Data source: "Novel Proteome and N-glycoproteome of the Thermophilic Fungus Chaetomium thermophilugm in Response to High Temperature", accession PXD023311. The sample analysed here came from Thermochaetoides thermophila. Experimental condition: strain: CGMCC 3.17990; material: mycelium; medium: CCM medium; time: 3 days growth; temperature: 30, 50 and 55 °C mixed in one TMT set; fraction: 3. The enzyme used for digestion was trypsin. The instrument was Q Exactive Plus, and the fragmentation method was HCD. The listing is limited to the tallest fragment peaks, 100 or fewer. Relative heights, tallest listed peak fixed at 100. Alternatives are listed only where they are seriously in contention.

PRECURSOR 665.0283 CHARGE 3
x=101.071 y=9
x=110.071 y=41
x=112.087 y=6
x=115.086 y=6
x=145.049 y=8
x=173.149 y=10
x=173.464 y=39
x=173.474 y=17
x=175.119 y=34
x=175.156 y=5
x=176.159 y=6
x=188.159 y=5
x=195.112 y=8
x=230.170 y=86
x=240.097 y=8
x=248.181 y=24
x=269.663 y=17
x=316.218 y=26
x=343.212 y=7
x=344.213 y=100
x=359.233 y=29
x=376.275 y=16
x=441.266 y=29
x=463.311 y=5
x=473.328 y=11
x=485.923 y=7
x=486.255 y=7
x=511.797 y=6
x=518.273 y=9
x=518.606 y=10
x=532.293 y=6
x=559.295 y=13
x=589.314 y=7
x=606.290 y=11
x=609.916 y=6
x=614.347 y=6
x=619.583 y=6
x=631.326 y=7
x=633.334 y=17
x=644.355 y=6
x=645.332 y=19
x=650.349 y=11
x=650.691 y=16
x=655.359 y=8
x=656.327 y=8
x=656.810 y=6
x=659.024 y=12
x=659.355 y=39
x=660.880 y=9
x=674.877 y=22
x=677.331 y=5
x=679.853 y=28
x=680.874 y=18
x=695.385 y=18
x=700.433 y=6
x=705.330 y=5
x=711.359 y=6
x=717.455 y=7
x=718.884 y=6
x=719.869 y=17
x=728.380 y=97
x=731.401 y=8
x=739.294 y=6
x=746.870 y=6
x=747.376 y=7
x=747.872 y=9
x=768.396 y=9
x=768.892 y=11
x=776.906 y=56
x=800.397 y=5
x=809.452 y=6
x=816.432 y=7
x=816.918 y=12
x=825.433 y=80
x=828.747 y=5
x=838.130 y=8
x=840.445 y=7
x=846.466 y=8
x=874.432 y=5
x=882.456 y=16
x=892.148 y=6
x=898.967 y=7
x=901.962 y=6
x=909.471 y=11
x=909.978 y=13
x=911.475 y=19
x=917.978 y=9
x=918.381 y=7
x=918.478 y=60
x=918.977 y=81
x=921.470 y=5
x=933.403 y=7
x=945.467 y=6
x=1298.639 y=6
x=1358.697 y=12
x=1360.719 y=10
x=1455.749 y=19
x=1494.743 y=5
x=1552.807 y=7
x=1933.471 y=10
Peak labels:
  175.119 y1
  717.455 y4
  359.233 y4++
  631.326 y9++
  1358.697 y10
  679.853 y10++
  1455.749 y11
  728.380 y11++
  485.923 y11+++
  1552.807 y12
  776.906 y12++
  518.273 y12+++
  825.433 y13++
  344.213 b1
  441.266 b2
  846.466 b6
  909.978 b13++
  700.433 y4-NH3
  719.869 y11-NH3++
  768.396 y12-NH3++
  816.432 y13-H2O++
  816.918 y13-NH3++
  316.218 a1
  659.024 parent-H2O+++
  659.355 parent-NH3+++
  195.112 internal PP
  112.087 imm R-NH3
  230.170 whole tag
  486.255 y11+++ iso1
  518.606 y12+++ iso1
  768.892 y12-NH3++ iso1
Peptide matches:
  [+229.1629]-NPPPPNNSNDANK[+229.1629]R [0.99]
Modified residues: a TMT 6/10/11-plex tag on the N-terminus and a TMT 6/10/11-plex tag on K13
Calculated mass: 1992.0543 Da
Precursor mass error: +4.4 ppm
Explained intensity: 49%
Backbone bonds with an ion: 8 of 13
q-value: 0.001
Order not fixed by the main ion series: N7-D10, A11-K13